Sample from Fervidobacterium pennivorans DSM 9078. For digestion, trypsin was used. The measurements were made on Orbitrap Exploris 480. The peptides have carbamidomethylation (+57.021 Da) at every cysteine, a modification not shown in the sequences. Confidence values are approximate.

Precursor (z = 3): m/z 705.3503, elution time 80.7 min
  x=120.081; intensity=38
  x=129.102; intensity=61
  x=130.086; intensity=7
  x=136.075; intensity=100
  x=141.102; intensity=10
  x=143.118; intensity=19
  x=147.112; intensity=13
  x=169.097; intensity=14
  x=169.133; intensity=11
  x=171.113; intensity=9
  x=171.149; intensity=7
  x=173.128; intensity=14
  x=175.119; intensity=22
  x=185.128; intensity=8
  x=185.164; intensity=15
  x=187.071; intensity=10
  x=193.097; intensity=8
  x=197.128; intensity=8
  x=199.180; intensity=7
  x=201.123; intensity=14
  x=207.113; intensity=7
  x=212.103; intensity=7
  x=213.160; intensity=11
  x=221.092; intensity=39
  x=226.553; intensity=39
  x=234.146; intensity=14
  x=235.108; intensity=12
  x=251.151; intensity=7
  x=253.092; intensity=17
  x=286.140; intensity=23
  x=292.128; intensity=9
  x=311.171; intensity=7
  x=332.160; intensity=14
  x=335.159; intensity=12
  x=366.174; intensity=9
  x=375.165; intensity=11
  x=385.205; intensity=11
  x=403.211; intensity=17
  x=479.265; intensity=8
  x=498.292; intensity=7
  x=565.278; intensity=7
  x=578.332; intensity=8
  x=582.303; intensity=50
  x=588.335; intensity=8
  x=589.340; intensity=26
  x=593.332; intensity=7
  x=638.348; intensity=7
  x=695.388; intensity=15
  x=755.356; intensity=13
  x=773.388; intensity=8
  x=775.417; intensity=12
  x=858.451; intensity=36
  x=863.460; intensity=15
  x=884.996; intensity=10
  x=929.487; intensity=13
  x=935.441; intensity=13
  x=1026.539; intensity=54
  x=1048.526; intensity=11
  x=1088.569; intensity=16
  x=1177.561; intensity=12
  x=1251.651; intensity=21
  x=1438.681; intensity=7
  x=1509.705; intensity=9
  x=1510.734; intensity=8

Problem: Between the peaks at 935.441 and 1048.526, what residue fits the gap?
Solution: The peaks are 113.085 apart, matching leucine or isoleucine (L/I) with residue mass 113.084.

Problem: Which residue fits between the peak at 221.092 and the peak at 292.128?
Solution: The gap is 71.036, which matches alanine (A), residue mass 71.037.

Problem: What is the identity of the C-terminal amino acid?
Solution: Lysine, K.

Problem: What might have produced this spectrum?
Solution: {"YGATVIANFELCHYLQSK": 0.99}

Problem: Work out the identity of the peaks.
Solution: immonium F 120.081; y1-H2O 129.102; y1-NH3 130.086; immonium Y 136.075; y1 147.112; a2 193.097; b2 221.092; y2 234.146; b3 292.128; y5-NH3 2+ 311.171; b4-H2O 375.165; y5 638.348; y12 2+ 755.356; b8-NH3 773.388; y6 775.417; y7 935.441; y8 1048.526; y9 1177.561; y11 1438.681; y12 1509.705

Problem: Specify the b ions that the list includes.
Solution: b2 and b3.

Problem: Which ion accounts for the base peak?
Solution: The ion immonium Y gives the peak at m/z 136.075; it corresponds to the immonium ion of tyrosine.

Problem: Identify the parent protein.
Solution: UPF0173 metal-dependent hydrolase Ferpe_0911 (Ferpe_0911, H9UBX9), residues 66 to 83.

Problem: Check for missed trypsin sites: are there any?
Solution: Zero missed sites.